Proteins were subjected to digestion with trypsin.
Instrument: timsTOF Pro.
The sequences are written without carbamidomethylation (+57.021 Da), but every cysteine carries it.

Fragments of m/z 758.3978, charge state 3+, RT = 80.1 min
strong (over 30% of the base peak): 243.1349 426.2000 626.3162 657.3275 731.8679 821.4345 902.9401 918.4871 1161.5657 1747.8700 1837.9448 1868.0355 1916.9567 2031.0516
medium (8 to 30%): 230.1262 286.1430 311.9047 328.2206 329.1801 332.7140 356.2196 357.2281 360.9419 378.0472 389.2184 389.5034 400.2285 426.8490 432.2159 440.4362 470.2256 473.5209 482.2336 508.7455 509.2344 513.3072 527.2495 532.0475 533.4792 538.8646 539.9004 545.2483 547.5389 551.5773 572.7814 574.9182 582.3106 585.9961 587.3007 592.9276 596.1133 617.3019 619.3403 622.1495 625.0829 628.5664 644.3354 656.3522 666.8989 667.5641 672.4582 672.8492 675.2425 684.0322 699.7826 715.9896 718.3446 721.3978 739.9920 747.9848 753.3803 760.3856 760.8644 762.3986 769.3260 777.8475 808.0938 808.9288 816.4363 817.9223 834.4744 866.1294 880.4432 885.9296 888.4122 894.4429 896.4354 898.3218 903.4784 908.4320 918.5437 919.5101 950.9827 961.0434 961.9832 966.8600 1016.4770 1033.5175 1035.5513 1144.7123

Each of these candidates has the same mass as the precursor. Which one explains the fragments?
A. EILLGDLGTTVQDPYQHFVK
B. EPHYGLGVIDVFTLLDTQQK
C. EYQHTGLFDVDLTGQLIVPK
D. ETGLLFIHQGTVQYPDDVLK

Selected: A, EILLGDLGTTVQDPYQHFVK. Count of matched b and y ions: 11 for A, 0 for B, 0 for C and 1 for D.

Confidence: 99%
What each peak is: y6+ 821.4345, y7+ 918.4871, y8+ 1033.5175, y9+ 1161.5657, y12++ 731.8679, y13++ 760.3856, y15+ 1747.8700, y16++ 902.9401, y18+ 2031.0516, b2+ 243.1349, b3+ 356.2196, y8-NH3+ 1016.4770, y8-NH3++ 508.7455, y9-NH3++ 572.7814, y16-NH3++ 894.4429, y17-NH3++ 950.9827, a3+ 328.2206, int(LGD) 286.1430